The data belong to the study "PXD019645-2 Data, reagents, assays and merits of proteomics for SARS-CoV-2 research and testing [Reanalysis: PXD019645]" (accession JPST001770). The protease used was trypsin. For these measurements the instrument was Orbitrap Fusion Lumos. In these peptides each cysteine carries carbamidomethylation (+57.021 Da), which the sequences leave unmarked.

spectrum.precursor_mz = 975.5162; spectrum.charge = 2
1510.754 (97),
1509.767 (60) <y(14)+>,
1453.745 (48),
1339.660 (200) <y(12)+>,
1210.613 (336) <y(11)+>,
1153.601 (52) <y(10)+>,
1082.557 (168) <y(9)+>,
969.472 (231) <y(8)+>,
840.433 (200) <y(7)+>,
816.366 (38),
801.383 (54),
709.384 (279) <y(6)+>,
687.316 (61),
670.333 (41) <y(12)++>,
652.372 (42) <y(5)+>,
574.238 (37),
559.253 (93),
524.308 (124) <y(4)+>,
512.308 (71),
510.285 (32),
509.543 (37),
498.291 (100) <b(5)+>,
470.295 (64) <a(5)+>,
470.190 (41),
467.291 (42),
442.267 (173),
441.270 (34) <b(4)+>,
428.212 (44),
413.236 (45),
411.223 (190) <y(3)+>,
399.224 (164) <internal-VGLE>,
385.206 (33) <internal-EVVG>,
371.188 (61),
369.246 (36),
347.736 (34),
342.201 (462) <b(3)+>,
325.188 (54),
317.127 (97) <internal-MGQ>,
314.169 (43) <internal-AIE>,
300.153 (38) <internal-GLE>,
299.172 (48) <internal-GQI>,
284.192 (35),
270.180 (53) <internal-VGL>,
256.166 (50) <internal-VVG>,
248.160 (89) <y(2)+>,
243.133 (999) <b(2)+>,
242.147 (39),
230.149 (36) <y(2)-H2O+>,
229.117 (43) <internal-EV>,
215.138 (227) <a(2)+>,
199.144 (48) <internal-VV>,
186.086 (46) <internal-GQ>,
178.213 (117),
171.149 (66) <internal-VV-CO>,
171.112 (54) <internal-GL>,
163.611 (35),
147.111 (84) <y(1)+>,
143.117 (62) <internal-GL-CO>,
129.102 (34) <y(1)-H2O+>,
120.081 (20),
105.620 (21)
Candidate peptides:
  LEVVGLEGAIEMGQIYTK, near certain
Modifications: none
Molecular formula: C87H144N20O28S
Calculated mass: 1949.0180 Da
Mass error: -0.1 ppm
Backbone bonds with an ion: 16 of 17
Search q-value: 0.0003
Precursor neutral mass: 1949.018 Da
Residues whose order the peaks leave open: L1-E2